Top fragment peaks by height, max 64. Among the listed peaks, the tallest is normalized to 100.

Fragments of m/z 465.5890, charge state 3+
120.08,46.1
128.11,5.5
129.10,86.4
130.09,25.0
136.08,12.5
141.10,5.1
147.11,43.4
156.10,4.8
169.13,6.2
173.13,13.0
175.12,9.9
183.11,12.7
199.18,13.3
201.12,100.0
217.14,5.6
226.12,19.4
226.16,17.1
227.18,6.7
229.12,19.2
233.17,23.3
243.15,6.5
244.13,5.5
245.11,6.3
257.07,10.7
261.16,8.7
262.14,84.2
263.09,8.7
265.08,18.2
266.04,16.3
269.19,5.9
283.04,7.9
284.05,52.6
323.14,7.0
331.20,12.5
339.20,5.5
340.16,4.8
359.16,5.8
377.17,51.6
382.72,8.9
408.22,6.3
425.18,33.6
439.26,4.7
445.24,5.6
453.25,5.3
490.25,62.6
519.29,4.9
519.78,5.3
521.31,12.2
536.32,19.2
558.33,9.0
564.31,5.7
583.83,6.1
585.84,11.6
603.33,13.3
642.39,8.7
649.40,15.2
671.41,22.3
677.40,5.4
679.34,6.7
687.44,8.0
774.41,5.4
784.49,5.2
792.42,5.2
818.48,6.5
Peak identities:
201.12 → a2
129.10 → y1-18
262.14 → y2
490.25 → y4
377.17 → y3
147.11 → y1
130.09 → y1-17
226.12 → internal PQ
229.12 → b2
226.16 → internal KP
199.18 → internal LL-28
603.33 → y5
323.14 → internal PQN[-17.0265]
227.18 → internal LL
679.34 → b6
245.11 → y2-17
583.83 → y10^2
359.16 → y3-18
564.31 → b5-18
339.20 → b3-18
244.13 → y2-18
774.41 → b7-18
519.78 → y9^2
792.42 → b7
Proposed peptide: DLKPQN[-17.0265]LLIDDK
Probability: 70%
Next best: DLKPQ[-17.0265]NLLIDDK (5%); none of these (25%)
The doubt is over which residue is modified.

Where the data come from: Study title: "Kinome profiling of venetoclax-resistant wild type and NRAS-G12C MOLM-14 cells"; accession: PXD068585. Sample from Homo sapiens. The sample: strain: MOLM-14; material: cells; genotype: NRAS G12C; extract: multiplexed kinase inhibitor bead enrichment. The proteins were cleaved with trypsin. Peptides were fragmented with HCD and the spectra were recorded on Q Exactive HF.